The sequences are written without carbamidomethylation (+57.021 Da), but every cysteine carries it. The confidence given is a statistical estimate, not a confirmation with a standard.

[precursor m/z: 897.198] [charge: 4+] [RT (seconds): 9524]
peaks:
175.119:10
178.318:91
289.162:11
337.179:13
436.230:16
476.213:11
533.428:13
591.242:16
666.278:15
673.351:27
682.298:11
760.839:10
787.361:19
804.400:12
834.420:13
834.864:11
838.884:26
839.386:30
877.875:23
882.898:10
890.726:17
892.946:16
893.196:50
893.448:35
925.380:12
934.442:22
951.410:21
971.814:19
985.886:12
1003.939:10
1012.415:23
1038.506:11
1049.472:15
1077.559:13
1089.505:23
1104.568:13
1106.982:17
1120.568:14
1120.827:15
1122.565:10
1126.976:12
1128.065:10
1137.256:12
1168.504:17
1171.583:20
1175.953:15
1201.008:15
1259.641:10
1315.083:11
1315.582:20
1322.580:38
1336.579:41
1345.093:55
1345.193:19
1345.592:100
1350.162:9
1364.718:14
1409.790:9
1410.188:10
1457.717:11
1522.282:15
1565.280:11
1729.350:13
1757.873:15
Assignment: GYPIEQLAEKSDYLETCYLLLNGELPTAEQK
Est. probability: 0.60
Ions assigned: 893.196: precursor-NH3++++ isotope | 893.448: precursor-NH3++++ 2nd isotope | 673.351: y6 | 1089.505: c18++ | 1171.583: z30+++ | 892.946: precursor-NH3++++ | 337.179: y6++ | 804.400: b14++ | 1122.565: y29+++ | 1128.065: y19++
Further peaks fit a co-eluting peptide: NDFVDPVFSDPTWGVSDQDMFNR (3+), giving 175.119: y1 | 289.162: y2 | 436.230: y3 | 476.213: b4 | 591.242: b5 | 682.298: y5 | 787.361: b7 | 925.380: y7 | 1012.415: y8 | 1168.504: y10

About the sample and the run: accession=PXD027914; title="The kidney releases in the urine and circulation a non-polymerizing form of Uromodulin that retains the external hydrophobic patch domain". Experimental condition: organism: Homo sapiens; method: Orbitrap Fusion Lumos, trypsin digest, EThcD. Protease: trypsin. Spectra were acquired by EThcD fragmentation.